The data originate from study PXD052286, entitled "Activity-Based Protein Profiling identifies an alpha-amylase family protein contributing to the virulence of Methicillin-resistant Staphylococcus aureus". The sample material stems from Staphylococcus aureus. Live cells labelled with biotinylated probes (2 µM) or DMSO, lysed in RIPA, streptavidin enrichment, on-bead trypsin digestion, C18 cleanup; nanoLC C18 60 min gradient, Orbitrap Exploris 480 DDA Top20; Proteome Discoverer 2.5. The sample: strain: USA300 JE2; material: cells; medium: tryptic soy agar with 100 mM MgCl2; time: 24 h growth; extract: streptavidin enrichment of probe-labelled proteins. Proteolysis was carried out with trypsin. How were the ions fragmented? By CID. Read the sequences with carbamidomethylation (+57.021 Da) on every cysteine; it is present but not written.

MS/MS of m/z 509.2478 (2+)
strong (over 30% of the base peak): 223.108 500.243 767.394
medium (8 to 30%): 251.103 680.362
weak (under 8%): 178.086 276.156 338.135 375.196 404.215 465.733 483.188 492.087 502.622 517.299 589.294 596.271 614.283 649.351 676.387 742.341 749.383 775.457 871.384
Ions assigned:
223.11: a2
251.10: b2
276.16: y2
338.14: b3
375.20: y6-H2O++
404.22: y3
465.73: y7++
483.19: b4-H2O
500.24: prec-H2O++
517.30: y4
596.27: b5-H2O
614.28: b5
680.36: y5
742.34: b6
749.38: y6-H2O
767.39: y6
871.38: b7
Leading candidate: SYSYLQEK (confident)
Modifications: none; Elemental formula: C46H68N10O16; Theoretical neutral mass: 1016.4815 Da; Mass error: -0.4 ppm; Bonds covered: 7 of 7; Protein match: Small ribosomal subunit protein bS1 (rpsA, Q99U14); Organism: Staphylococcus aureus